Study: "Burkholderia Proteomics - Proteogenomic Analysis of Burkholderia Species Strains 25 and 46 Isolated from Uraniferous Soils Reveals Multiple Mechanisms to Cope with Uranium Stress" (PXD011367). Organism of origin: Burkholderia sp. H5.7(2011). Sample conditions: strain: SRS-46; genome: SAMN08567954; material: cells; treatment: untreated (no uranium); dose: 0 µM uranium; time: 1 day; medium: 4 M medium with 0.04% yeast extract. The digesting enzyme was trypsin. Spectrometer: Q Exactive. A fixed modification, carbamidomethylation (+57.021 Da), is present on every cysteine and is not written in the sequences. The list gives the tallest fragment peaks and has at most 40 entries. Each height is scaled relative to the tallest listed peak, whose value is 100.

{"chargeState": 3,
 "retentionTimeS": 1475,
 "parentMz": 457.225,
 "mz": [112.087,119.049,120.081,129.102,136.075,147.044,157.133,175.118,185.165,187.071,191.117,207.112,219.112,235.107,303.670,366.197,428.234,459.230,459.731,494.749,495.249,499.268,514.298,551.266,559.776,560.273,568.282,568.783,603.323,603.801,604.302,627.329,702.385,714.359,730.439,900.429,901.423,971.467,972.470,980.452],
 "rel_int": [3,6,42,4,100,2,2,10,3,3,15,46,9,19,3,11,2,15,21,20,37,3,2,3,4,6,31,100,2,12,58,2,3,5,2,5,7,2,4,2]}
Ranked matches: {"YAFAGESQANRR": 0.99}
Mods: none | Formula: C58H88N20O19 | Cleavages seen: 6 of 11 | Protein match: Rubrerythrin (BGV66_16430, A0A108NGF1) | Location: 15-26
Ions assigned: Imm-R-NH3 at 112.087, Imm-F at 120.081, Imm-Y at 136.075, y1 at 175.118, internal GE at 187.071, internal AF-CO at 191.117, a2 at 207.112, internal AF at 219.112, b2 at 235.107, y6²⁺ at 366.197, y3-NH3 at 428.234, y8²⁺ at 459.230, y9²⁺ at 494.749, y4-NH3 at 499.268, y10²⁺ at 568.282, y11²⁺ at 603.801, y5-NH3 at 627.329, y6-NH3 at 714.359, y8-NH3 at 900.429, y9-NH3 at 971.467